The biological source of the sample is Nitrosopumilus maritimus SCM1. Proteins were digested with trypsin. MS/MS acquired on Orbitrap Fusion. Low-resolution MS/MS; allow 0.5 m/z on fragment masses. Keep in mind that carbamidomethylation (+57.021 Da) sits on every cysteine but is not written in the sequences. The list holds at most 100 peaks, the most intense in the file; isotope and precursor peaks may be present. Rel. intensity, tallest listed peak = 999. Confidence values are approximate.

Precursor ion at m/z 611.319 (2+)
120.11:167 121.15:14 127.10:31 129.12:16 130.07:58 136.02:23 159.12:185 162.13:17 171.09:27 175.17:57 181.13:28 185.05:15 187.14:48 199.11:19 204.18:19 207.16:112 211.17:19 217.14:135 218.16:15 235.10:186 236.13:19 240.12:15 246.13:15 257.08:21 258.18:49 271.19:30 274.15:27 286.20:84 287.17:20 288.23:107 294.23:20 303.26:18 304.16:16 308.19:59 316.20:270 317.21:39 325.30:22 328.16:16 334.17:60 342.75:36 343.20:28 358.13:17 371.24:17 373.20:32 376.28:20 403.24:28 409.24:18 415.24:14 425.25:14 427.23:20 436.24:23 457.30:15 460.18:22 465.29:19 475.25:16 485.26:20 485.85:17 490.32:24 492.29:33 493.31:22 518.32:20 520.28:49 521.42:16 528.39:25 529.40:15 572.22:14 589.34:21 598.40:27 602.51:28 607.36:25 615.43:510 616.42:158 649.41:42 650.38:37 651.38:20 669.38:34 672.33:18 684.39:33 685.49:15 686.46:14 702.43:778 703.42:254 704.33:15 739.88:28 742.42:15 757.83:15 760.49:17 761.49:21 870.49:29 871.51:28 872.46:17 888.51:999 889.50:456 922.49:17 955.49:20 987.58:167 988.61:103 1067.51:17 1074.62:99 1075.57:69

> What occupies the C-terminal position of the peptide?
The residue is arginine (R).

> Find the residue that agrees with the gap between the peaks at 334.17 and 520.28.
The observed gap, 186.11, agrees with the residue mass of tryptophan (W), 186.08.

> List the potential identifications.
FSVWSPTEIR
Est. probability: 99%

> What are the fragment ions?
888.51 = y7; 702.43 = y6; 615.43 = y5; 889.50 = y7+i; 316.20 = b3-18; 703.42 = y6+i; 235.10 = b2; 159.12 = Imm-W; 987.58 = y8; 616.42 = y5+i; 217.14 = b2-18; 207.16 = a2; 288.23 = y2; 988.61 = y8+i; 1074.62 = y9; 1075.57 = y9+i; 334.17 = b3; 308.19 = y5^2; 175.17 = y1; 520.28 = b4; 492.29 = a4; 684.39 = y6-18; 271.19 = y2-17; 870.49 = y7-18; 602.51 = precursor-18^2; 598.40 = y5-17; 607.36 = b5; 589.34 = b5-18; 518.32 = y4; 521.42 = b4+i